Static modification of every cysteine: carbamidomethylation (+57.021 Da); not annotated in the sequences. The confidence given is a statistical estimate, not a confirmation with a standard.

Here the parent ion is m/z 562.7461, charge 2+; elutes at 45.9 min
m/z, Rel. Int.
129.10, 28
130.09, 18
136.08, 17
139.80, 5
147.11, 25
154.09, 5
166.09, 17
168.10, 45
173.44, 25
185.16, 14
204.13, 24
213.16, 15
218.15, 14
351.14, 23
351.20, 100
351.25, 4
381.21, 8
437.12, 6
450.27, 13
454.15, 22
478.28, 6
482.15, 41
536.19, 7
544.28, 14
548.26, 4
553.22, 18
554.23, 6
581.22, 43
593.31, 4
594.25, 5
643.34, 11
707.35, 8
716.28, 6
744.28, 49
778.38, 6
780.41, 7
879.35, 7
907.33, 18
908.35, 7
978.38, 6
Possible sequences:
  CSN(-nh3)HVYYAK [75%]
  other [25%]
Precursor neutral mass: 1123.478 Da
Interpreted peaks:
y_1-H2O: 129.10
y_1-NH3: 130.09
imm(Y): 136.08
y_1: 147.11
y_2: 218.15
y_3: 381.21
a_4: 454.15
b_4: 482.15
y_4: 544.28
a_5: 553.22
p-NH3²⁺: 554.23
b_5: 581.22
y_5: 643.34
a_6: 716.28
b_6: 744.28
y_6: 780.41
b_7: 907.33
b_8: 978.38

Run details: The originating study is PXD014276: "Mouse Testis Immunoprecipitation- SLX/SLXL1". Organism: Mus musculus. Conditions of this sample: material: testis lysate; treatment: SLX/SLXL1 antibody immunoprecipitation. Protein cleavage by trypsin. Precursors were fragmented using HCD.